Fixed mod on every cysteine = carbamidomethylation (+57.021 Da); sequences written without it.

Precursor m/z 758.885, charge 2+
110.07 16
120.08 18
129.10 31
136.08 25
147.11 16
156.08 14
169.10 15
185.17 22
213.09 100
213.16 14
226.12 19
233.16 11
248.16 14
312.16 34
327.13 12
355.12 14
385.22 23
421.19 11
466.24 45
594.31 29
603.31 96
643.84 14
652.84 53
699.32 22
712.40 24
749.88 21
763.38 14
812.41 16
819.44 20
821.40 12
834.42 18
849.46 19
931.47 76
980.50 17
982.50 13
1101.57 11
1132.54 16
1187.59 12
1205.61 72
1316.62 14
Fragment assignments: 110.07 -> imm H, 129.10 -> y1-H2O, 147.11 -> y1, 185.17 -> VI-CO internal, 213.09 -> b2, 213.16 -> VI internal, 226.12 -> PQ internal, 248.16 -> y2, 312.16 -> b3, 385.22 -> y3, 594.31 -> y10-H2O++, 603.31 -> y10++, 643.84 -> y11-H2O++, 652.84 -> y11++, 712.40 -> y6, 749.88 -> prec-H2O++, 849.46 -> y7, 980.50 -> y8, 1132.54 -> b10, 1187.59 -> y10-H2O, 1205.61 -> y10
Proposed sequence: PDVPQMHVIDHTK - high
Modified residues: none; Calculated mass: 1515.7504 Da; Matched intensity: 63%; Backbone bonds with an ion: 8 of 12; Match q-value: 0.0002; From protein: Glutamine amidotransferase-like class 1 domain-containing protein 3, mitochondrial (GATD3, P0DPI2); Position in protein: 82-94; Specificity: one end was not made by the enzyme; Order taken from the database: P1-D2, P4-Q5, V8-D10

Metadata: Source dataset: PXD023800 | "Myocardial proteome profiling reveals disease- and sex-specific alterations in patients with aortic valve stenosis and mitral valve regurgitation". Species: Homo sapiens. Sample conditions: run type: pooled QC; method: Q Exactive HF-X, label-free data-dependent acquisition, unfractionated. Digestion of the proteins employed trypsin. These are HCD spectra.